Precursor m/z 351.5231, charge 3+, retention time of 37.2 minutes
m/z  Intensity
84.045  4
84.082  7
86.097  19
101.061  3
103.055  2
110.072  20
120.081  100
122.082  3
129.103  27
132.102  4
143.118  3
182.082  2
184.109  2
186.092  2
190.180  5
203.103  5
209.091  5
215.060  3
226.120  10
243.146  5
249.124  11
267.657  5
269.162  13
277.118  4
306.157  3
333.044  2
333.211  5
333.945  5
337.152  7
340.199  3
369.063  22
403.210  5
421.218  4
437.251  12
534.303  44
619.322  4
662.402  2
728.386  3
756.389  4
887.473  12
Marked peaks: {"132.102": "y1 +I", "269.162": "y2 +H", "340.199": "y3 +A", "437.251": "y4 +P", "534.303": "y5 +P", "267.657": "y5^2", "662.402": "y6 +K", "277.118": "b2 +FE", "887.473": "y8-18", "249.124": "a2", "243.146": "int. NK", "306.157": "int. PAH", "403.210": "int. PPAH", "84.045": "imm E-18", "84.082": "imm K-17", "86.097": "imm L/I", "110.072": "imm H", "120.081": "imm F"}
Best hit: FENKPPAHI 0.99
Modifications: none
Monoisotopic mass: 1051.5451 Da
Precursor mass error: +2.3 ppm
Intensity explained: 68%
Cleavages seen: 7 of 8
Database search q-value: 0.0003
Protein match: Tight junction protein 1 (TJP1, Q07157)
Organism: Homo sapiens

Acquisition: Taxonomy: Homo sapiens. Experimental condition: extract: MHC class I immunoprecipitated peptides. No enzymatic digestion preceded the measurement of these peptides. MS instrument: orbitrap.